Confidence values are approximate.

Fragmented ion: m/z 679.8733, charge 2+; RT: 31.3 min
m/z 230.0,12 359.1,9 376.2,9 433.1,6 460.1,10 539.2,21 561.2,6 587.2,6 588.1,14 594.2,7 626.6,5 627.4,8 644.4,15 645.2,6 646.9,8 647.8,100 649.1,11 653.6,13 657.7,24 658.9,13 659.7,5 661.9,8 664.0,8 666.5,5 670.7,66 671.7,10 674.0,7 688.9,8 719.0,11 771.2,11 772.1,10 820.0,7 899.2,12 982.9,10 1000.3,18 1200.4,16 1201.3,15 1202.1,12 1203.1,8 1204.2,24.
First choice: [TMT6plex]-ETQTMYK[TMT6plex]
Match confidence: 0.98
PTMs: a TMT 6/10/11-plex tag on the N-terminus and a TMT 6/10/11-plex tag on K7 | Chemical formula: C54[13C]8H101N11[15N]2O18S | Calculated mass: 1357.7317 Da | Precursor error: +0.2 ppm | Share of listed intensity explained: 31% | Bond coverage: 5 of 6 | Observed mass: 1357.732 Da | Order taken from the database: T4-M5
Labelled peaks:
- 359.1: b1
- 376.2: y1
- 460.1: b2
- 539.2: y2
- 588.1: b3
- 670.7: parent-H2O^2
- 771.2: y4
- 820.0: b5
- 899.2: y5
- 1000.3: y6

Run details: Origin (species): Mus musculus. For digestion, trypsin was used. Fragmentation was carried out by CID. Fragment m/z values are accurate only to about 0.5.